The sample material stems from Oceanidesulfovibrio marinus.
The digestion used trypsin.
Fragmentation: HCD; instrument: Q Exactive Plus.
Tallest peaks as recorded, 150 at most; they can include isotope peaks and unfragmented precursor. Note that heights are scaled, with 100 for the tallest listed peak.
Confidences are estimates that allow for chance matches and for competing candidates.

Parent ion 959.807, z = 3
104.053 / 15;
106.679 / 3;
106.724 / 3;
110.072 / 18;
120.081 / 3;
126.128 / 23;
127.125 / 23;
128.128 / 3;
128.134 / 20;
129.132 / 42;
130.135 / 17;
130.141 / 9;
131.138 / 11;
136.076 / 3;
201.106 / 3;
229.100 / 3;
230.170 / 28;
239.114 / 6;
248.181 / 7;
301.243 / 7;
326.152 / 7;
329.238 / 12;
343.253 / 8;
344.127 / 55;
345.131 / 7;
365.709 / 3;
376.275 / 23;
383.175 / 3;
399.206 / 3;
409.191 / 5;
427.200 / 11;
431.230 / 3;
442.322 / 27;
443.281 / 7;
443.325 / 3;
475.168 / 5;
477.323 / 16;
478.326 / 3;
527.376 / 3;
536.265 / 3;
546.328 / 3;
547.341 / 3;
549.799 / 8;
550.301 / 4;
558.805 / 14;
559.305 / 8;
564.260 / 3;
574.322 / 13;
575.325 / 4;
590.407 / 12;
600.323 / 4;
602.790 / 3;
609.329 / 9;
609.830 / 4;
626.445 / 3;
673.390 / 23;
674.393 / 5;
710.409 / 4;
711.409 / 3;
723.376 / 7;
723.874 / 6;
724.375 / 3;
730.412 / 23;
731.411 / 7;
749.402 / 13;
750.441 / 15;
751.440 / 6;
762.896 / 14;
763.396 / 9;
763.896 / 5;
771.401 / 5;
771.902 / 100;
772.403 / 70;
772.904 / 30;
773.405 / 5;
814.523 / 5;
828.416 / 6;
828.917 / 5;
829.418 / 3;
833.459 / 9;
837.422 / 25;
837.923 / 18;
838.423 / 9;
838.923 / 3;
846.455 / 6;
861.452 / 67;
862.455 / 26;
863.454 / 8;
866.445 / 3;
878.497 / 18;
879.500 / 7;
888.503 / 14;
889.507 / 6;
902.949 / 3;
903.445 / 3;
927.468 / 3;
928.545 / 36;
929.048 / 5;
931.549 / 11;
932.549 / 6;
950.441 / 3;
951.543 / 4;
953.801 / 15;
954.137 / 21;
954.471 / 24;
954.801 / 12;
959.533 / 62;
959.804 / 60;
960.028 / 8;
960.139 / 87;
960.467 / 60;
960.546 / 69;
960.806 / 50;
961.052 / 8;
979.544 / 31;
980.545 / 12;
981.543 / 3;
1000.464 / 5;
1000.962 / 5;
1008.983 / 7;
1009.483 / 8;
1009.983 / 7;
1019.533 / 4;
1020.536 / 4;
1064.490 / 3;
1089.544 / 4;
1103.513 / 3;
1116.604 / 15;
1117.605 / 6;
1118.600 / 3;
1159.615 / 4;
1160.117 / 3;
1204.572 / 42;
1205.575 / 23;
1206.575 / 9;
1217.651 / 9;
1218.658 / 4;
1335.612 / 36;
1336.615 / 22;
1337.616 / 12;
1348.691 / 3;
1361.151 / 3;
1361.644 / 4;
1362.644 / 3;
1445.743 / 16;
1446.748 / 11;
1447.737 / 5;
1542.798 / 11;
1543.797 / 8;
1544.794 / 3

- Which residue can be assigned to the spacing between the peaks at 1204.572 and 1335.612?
  The difference is 131.040, which corresponds to methionine (M), residue mass 131.040.

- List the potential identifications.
  [TMT6plex]-VNMVGMPMDMPPMTHTQC[Carbamidomethyl]LTK[TMT6plex] (confident, 99%)

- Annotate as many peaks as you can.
  - y1+, 376.275
- y2+, 477.323
- y3+, 590.407
- y4+, 750.441
- y5+, 878.497
- y6+, 979.544
- y7+, 1116.604
- y7++, 558.805
- y8+, 1217.651
- y8++, 609.329
- y9+, 1348.691
- y10+, 1445.743
- y10++, 723.376
- y11+, 1542.798
- y11++, 771.902
- y12++, 837.422
- y15++, 1008.983
- b1+, 329.238
- b2+, 443.281
- b3+, 574.322
- b4+, 673.390
- b5+, 730.412
- b6+, 861.452
- b8+, 1089.544
- b9+, 1204.572
- b10+, 1335.612
- b16++, 1000.464
- b17++, 1064.490
- y7-H2O++, 549.799
- y8-H2O++, 600.323
- y11-H2O++, 762.896
- y12-H2O++, 828.416
- a1+, 301.243
- a3+, 546.328
- a6+, 833.459
- precursor-H2O+++, 953.801
- precursor+++, 959.804
- internal MP-CO, 201.106
- internal MP, 229.100
- internal TH, 239.114
- internal MPP, 326.152
- internal PMD, 344.127
- internal PPMT, 427.200
- internal MPMD, 475.168
- internal PPMTH, 564.260
- imm(M), 104.053
- imm(H), 110.072
- intact tag, 230.170
- tag reporter, 126.128
- tag reporter, 127.125
- tag reporter, 128.128
- tag reporter, 128.134
- tag reporter, 129.132
- tag reporter, 130.135
- tag reporter, 130.141
- tag reporter, 131.138
- internal PMD isotope, 345.131
- y2+ isotope, 478.326
- y7-H2O++ isotope, 550.301
- y7++ isotope, 559.305
- b3+ isotope, 575.325
- y8++ isotope, 609.830
- b4+ isotope, 674.393
- y10++ isotope, 723.874
- y10++ 2nd isotope, 724.375
- b5+ isotope, 731.411
- y4+ isotope, 751.440
- y11-H2O++ isotope, 763.396
- y11-H2O++ 2nd isotope, 763.896
- y11++ isotope, 772.403
- y11++ 2nd isotope, 772.904
- y11++ 3rd isotope, 773.405
- y12-H2O++ isotope, 828.917
- y12-H2O++ 2nd isotope, 829.418
- y12++ isotope, 837.923
- y12++ 2nd isotope, 838.423
- y12++ 3rd isotope, 838.923
- b6+ isotope, 862.455
- b6+ 2nd isotope, 863.454
- y5+ isotope, 879.500
- precursor-H2O+++ isotope, 954.137
- precursor-H2O+++ 2nd isotope, 954.471
- precursor-H2O+++ 3rd isotope, 954.801
- precursor+++ isotope, 960.139
- precursor+++ 2nd isotope, 960.467
- precursor+++ 3rd isotope, 960.806
- y6+ isotope, 980.545
- y6+ 2nd isotope, 981.543
- b16++ isotope, 1000.962
- y15++ isotope, 1009.483
- y15++ 2nd isotope, 1009.983
- y7+ isotope, 1117.605
- y7+ 2nd isotope, 1118.600
- b9+ isotope, 1205.575
- b9+ 2nd isotope, 1206.575
- y8+ isotope, 1218.658
- b10+ isotope, 1336.615
- b10+ 2nd isotope, 1337.616
- y10+ isotope, 1446.748
- y11+ isotope, 1543.797
- y11+ 2nd isotope, 1544.794

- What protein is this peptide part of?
  DUF3617 family protein (DQK91_06140, A0A6P1ZIF0), residues 36 to 56.

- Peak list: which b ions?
  b1, b2, b3, b4, b5, b6, b8, b9, b10, b16 and b17.

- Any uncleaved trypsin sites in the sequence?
  Count: 0.